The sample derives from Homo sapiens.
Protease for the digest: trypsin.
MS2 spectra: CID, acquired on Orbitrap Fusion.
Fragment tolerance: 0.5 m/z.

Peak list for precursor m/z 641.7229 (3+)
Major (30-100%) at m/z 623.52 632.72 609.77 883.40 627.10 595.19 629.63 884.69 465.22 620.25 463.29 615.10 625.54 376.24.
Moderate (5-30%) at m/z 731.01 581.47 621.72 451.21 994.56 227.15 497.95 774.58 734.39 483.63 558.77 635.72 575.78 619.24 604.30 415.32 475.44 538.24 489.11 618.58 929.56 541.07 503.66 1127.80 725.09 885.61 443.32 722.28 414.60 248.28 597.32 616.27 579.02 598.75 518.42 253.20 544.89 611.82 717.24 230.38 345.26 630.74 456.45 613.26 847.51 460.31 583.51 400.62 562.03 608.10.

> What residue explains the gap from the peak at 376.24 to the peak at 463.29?
Observed 87.05, residue mass 87.03, matched to serine (S).

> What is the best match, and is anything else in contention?
1. (+229.16)-K(+229.16)GPSTPYTK(+42.01)SK(+229.16) - 95%

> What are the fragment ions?
595.19 is b7++, 465.22 is b5++, 463.29 is y2+, 376.24 is y1+, 731.01 is b9++, 994.56 is y6+, 497.95 is y6++, 774.58 is b10++, 734.39 is y4+, 635.72 is prec-H2O+++, 929.56 is b5+, 456.45 is b5-H2O++